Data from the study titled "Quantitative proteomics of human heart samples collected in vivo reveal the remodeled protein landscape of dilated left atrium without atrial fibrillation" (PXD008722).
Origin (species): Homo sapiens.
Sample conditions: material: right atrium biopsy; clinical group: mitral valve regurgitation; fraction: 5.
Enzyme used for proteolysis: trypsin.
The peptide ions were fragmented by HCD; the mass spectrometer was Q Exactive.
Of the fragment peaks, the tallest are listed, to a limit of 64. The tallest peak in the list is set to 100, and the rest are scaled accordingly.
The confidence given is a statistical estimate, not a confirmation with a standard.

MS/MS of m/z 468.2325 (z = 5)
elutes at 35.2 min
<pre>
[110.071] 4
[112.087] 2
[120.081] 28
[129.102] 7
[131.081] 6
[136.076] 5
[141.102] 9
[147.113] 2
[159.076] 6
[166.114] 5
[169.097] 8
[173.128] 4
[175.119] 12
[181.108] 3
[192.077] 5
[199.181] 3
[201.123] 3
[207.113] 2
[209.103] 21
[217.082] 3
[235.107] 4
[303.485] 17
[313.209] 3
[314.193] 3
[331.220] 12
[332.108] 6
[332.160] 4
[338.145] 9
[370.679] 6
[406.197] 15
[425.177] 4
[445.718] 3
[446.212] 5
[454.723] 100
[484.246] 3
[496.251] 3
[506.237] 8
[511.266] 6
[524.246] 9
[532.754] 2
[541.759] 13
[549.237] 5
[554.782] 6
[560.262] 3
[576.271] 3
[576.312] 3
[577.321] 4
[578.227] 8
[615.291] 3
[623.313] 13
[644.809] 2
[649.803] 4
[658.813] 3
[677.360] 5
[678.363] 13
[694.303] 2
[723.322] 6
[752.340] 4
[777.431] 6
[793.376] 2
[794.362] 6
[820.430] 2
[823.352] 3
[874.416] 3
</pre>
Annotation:
  175.12 y1 +R
  331.22 y2 +R
  166.11 y2++
  370.68 y5++ +YMD
  406.20 y6++ +A
  454.72 y7++ +P
  303.49 y7+++
  511.27 y8++ +L
  554.78 y9++ +S
  209.10 b2 +AH
  338.15 b3 +E
  425.18 b4 +S
  524.25 b5 +V
  623.31 b6 +V
  484.25 b9++ +KSE
  541.76 b10++ +D
  615.29 b11++ +F
  658.81 b12++ +S
  313.21 y2-H2O
  314.19 y2-NH3
  560.26 y4-NH3
  723.32 y5-NH3
  793.38 y6-H2O
  794.36 y6-NH3
  445.72 y7-H2O++
  446.21 y7-NH3++
  506.24 b5-H2O
  820.43 b8-H2O
  532.75 b10-H2O++
  649.80 b12-H2O++
  181.11 a2
  496.25 a5
  141.10 PA-CO internal
  169.10 PA internal
  173.13 SL-CO internal
  201.12 SL internal
  207.11 FS-CO internal
  217.08 ES internal
  235.11 FS internal
  332.11 SED internal
  332.16 PAY internal
  578.23 PAYMD internal
  110.07 imm. H
  112.09 imm. R-NH3
  120.08 imm. F
  136.08 imm. Y
What it could be:
- AHESVVKSEDFSLPAYMDRR, 0.99
Modifications: none | Share of listed intensity explained: 83% | Cleavages seen: 14 of 19 | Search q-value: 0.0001 | Source protein: Cytochrome c oxidase subunit 4 isoform 1, mitochondrial (COX4I1, P13073) | Residues: 23-42 | Taxon: Homo sapiens | Order taken from the database: A1-H2, K7-E9, Y16-D18